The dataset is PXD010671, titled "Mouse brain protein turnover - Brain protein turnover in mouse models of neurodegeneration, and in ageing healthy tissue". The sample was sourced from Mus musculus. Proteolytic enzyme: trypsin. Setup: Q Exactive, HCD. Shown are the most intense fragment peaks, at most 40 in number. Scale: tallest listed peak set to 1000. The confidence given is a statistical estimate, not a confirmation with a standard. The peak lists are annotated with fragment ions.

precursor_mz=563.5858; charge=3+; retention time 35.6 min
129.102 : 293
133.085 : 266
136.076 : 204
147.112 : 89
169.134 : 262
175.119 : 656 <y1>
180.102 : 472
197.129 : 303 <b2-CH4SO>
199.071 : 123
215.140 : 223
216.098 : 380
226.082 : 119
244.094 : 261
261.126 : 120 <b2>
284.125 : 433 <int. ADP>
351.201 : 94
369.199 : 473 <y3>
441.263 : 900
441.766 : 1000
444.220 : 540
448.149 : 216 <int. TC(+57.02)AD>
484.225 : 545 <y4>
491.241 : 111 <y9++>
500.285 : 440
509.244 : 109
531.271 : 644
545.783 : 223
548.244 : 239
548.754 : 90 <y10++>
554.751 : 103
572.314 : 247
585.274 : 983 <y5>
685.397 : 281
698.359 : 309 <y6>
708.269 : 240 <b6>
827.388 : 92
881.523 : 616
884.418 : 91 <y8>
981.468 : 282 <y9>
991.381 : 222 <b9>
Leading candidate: IM(+15.99)TC(+57.02)ADPGEITN(+0.98)GHR (confidence 0.99)
Modified residues: oxidation on M2, carbamidomethylation on C4 and deamidation on N12
Protein: Seizure 6-like protein 2 (Sez6l2, Q4V9Z5)
Protein positions: 702-716
Organism: Mus musculus